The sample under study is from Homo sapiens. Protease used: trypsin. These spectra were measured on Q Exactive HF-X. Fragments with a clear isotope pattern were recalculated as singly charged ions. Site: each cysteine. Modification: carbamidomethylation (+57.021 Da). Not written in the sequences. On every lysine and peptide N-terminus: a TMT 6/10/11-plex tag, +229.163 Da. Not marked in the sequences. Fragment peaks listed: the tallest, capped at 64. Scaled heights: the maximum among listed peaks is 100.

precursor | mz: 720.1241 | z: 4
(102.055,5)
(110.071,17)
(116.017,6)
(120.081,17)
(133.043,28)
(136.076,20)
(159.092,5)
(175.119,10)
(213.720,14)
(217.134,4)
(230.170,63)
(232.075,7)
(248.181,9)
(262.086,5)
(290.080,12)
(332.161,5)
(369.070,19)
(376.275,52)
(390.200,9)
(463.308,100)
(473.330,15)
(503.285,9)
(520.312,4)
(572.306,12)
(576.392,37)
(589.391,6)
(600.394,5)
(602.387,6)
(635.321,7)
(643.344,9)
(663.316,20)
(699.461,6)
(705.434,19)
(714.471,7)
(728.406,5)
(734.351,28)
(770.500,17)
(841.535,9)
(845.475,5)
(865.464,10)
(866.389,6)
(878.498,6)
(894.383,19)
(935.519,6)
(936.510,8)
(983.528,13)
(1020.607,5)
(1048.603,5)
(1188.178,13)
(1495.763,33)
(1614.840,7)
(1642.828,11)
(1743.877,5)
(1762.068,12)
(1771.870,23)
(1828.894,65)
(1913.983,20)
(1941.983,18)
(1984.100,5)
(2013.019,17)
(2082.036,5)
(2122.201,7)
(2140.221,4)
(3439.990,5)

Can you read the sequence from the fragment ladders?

The uncharged mass of the precursor at m/z 720.1241 (4+) is 2876.467 Da.

In the y series, reading runs from the C-terminus and begins at water plus a proton (19.018):
y1 376.275: +357.257 = K(+229.16)
y2 463.308: +87.033 = S
y3 576.392: +113.084 = L/I
y4 705.434: +129.042 = E
y5 865.464: +160.030 = C(+57.02)
y6 936.510: +71.046 = A
y ion 1984.100: +1047.590 = a gap (residues unknown)
What remains between the final y ion and the whole peptide (MH+)? 893.37 = a gap (residues unknown)

The b ladder begins at 1.007 (a proton) and is read from the N-terminus:
b1 390.200: +389.193 = C(+57.02) with the terminal +229.16
b2 503.285: +113.085 = L/I
b3 663.316: +160.031 = C(+57.02)
b4 734.351: +71.035 = A
b5 894.383: +160.032 = C(+57.02)
b ion 1495.763: +601.380 = a gap (residues unknown)
b ion 1642.828: +147.065 = F
b ion 1771.870: +129.042 = E
b ion 1828.894: +57.024 = G
b ion 1941.983: +113.089 = L/I
b ion 2013.019: +71.036 = A

Putting the steps together: CLCAC{601.380}FEGLACELSK. This is not a full sequence. L = Leu or Ile.

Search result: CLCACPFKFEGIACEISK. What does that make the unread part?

The gap of 601.380 is PFK(tmt), calculated 601.379.
The peptide's calculated mass is 2876.467 Da.

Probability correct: 99%
Assigned peaks: y2 463.31 | b11 1828.89 | cleaved tag 230.17 | y1 376.28 | y3 576.39 | b8 1495.76 | imm C(cam) 133.04 | b4 734.35 | b10 1771.87 | a12 1913.98 | b3 663.32 | b5 894.38 | y4 705.43 | b12 1941.98 | imm F 120.08 | b13 2013.02 | internal CE 290.08 | b9 1642.83 | y5 865.46 | b2 503.29 | b1 390.20 | y6 936.51 | internal CA 232.08 | a9 1614.84 | a3 635.32 | y12-NH3 2+ 935.52 | internal PFK 602.39 | internal PFKFE 878.50 | a5 866.39 | imm E 102.06 | internal CE-CO 262.09 | a10 1743.88 | y13 1984.10